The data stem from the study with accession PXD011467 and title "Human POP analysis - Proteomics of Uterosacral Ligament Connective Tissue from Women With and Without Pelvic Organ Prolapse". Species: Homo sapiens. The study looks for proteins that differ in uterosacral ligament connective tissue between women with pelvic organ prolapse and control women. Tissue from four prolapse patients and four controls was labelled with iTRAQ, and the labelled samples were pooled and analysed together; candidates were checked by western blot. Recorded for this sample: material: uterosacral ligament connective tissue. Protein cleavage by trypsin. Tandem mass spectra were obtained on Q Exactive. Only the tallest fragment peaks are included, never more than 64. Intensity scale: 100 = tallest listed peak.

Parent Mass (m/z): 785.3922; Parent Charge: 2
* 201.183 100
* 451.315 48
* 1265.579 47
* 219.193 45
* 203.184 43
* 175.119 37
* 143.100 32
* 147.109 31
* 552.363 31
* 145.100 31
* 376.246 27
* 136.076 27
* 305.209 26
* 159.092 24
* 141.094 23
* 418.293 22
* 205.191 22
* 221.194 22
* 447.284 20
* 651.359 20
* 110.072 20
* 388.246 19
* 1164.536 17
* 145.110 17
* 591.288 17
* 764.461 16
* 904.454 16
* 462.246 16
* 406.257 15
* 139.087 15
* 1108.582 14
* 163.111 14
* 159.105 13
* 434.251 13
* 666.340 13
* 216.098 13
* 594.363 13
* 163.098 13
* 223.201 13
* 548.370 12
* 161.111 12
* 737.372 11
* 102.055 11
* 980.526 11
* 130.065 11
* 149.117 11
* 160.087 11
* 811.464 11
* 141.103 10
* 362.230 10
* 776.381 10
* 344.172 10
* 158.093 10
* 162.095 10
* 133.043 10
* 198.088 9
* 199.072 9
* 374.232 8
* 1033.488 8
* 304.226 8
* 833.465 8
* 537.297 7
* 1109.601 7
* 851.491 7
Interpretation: (itraq8)-TMEALEETWR (0.99)
Mods: an iTRAQ 8-plex tag on the N-terminus
Theoretical neutral mass: 1568.7811 Da
Mass error: -7.2 ppm
Matched intensity: 21%
Taxon: Homo sapiens
Peaks accounted for: imm(E) 102.055, y1-NH3 158.093, imm(W) 159.092, y1 175.119, intact tag 305.209, y2-NH3 344.172, b1 406.257, y3 462.246, b2 537.297, y4 591.288, b3 666.340, b4 737.372, precursor-H2O^2 776.381, y7 904.454, y8 1033.488, y9 1164.536